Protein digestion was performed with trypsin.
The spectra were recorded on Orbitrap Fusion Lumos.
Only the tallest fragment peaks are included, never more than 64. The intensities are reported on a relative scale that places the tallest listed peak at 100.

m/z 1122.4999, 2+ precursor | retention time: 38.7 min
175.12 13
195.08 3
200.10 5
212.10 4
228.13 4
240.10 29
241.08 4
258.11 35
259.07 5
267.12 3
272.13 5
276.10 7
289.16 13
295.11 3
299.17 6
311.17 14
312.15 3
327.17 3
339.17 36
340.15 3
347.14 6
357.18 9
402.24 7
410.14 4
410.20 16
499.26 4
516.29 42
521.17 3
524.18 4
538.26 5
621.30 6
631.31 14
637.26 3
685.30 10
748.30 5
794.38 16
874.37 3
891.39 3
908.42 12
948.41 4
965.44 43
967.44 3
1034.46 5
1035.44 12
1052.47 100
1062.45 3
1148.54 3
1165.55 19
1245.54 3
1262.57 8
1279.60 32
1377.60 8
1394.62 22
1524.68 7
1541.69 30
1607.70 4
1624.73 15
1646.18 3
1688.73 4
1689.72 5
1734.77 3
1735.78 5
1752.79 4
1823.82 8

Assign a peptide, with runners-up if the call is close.
EQVAQM[Oxidation]FDNISGNYDNLNR
Conf.: 0.99

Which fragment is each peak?
175.12: y1 +R, 289.16: y2 +N, 402.24: y3 +L, 516.29: y4 +N, 631.31: y5 +D, 794.38: y6 +Y, 908.42: y7 +N, 965.44: y8 +G, 1052.47: y9 +S, 1165.55: y10 +I, 1279.60: y11 +N, 1394.62: y12 +D, 1541.69: y13 +F, 1688.73: y14 +M[Oxidation], 258.11: b2 +EQ, 357.18: b3 +V, 272.13: y2-NH3, 499.26: y4-NH3, 891.39: y7-NH3, 948.41: y8-NH3, 1034.46: y9-H2O, 1035.44: y9-NH3, 1262.57: y11-NH3, 1377.60: y12-NH3, 1524.68: y13-NH3, 1624.73: y14-CH4SO, 1752.79: y15-CH4SO, 1823.82: y16-CH4SO, 240.10: b2-H2O, 241.08: b2-NH3, 339.17: b3-H2O, 340.15: b3-NH3, 410.20: b4-H2O, 538.26: b5-H2O, 685.30: b6-H2O, 200.10: int AQ, 228.13: int QV, 267.12: int M[Oxidation]F-CO, 276.10: int QM[Oxidation], 295.11: int M[Oxidation]F, 299.17: int QVA, 347.14: int AQM[Oxidation], 410.14: int M[Oxidation]FD, 524.18: int M[Oxidation]FDN, 1689.72: y14 13C

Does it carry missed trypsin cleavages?
Count: 0.